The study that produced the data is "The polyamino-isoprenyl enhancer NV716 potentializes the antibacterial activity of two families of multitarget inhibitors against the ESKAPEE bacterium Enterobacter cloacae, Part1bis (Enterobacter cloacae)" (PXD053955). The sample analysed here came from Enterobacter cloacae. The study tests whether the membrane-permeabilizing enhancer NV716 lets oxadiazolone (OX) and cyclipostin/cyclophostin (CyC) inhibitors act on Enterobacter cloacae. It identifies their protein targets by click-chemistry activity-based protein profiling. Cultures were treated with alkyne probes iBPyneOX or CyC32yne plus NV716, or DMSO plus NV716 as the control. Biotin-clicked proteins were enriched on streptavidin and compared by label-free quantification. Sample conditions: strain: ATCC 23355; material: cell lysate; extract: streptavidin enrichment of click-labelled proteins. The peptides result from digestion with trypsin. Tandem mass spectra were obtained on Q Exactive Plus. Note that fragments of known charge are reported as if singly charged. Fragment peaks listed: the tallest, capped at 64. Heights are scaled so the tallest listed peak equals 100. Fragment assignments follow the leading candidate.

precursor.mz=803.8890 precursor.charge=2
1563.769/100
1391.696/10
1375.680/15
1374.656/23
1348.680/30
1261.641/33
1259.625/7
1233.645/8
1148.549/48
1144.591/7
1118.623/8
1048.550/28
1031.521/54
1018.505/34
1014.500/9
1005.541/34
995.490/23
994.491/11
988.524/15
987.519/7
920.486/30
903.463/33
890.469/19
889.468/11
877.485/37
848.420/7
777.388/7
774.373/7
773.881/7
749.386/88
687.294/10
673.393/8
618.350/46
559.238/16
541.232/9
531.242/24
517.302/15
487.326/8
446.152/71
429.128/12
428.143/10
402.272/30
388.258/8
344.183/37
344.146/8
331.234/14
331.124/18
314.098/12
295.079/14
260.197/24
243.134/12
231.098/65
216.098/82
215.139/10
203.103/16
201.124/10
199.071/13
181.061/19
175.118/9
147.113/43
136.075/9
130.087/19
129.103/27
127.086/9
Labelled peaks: 147.113 y1 +K; 260.197 y2 +I; 331.234 y3 +A; 402.272 y4 +A; 517.302 y5 +D; 618.350 y6 +T; 749.386 y7 +M; 920.486 y8 +K[Carbamyl]; 1048.550 y9 +Q; 1391.696 y12 +DDI; 216.098 b2 +SQ; 331.124 b3 +D; 446.152 b4 +D; 559.238 b5 +I; 687.294 b6 +Q; 129.103 y1-H2O; 130.087 y1-NH3; 903.463 y8-NH3; 1031.521 y9-NH3; 1259.625 y11-NH3; 1374.656 y12-NH3; 199.071 b2-NH3; 314.098 b3-NH3; 428.143 b4-H2O; 429.128 b4-NH3; 541.232 b5-H2O; 531.242 a5; 344.146 internal-DDI
First choice: SQDDIQK[Carbamyl]MTDAAIK
Conf.: 0.90
Calculated mass: 1605.7668 Da | Precursor error: -2.1 ppm | Matched intensity: 52% | Protein's organism: Enterobacter cloacae | Observed mass: 1605.763 Da | Stretches of unproven order: S1-Q2